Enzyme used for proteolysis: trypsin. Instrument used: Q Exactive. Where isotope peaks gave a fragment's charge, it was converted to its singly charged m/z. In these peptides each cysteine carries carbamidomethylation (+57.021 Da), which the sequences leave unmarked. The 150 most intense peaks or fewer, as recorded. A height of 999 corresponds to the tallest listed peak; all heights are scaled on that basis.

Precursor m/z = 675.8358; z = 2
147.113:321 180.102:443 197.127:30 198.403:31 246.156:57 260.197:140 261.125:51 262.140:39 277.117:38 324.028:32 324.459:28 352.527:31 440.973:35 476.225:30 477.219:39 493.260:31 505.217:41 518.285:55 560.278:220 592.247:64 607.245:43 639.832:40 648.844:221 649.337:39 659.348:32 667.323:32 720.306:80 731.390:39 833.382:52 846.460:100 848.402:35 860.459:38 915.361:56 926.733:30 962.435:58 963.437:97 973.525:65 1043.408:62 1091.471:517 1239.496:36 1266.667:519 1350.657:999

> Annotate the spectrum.
- 147.113: y1 +K
- 260.197: y2 +L
- 518.285: y4 +EE
- 846.460: y7 +SQL
- 505.217: b4
- 592.247: b5 +S
- 720.306: b6 +Q
- 833.382: b7 +L
- 962.435: b8 +E
- 1091.471: b9 +E
- 477.219: a4
- 667.323: p-NH3++
- 1350.657: p

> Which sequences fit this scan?
1) (pyro)-QQQHSQLEELK [firm, 99%]

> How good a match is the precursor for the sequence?
The m/z calculates to 675.8360, so the error is -0.4 ppm.